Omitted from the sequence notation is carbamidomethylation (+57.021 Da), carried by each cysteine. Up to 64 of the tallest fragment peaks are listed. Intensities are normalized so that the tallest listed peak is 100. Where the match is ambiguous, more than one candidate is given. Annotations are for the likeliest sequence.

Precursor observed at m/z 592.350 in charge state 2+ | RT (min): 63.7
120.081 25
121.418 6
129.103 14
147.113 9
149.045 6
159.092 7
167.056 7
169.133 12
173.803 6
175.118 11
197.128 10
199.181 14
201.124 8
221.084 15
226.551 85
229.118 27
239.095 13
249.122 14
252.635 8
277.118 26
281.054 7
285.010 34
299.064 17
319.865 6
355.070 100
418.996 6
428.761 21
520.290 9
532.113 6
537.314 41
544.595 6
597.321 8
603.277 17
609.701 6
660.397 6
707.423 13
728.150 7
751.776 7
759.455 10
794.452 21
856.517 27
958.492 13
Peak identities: 856.517 (y8), 229.118 (b2), 428.761 (y8 2+), 129.103 (y1-H2O), 759.455 (y7), 147.113 (y1), 201.124 (a2), 660.397 (y6)
Interpretation: LDVPVATEVIK
Confidence: confident
Modified residues: none
Explained intensity: 17%
Bonds covered: 5 of 10
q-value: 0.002
Source protein: ATP-grasp domain-containing protein (FOMPIDRAFT_50734, S8EG10)
Measured neutral mass: 1182.685 Da

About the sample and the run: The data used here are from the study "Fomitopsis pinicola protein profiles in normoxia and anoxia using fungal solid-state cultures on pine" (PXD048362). Sample: Fomitopsis pinicola. enzyme=trypsin. Recorded on Orbitrap Exploris 480.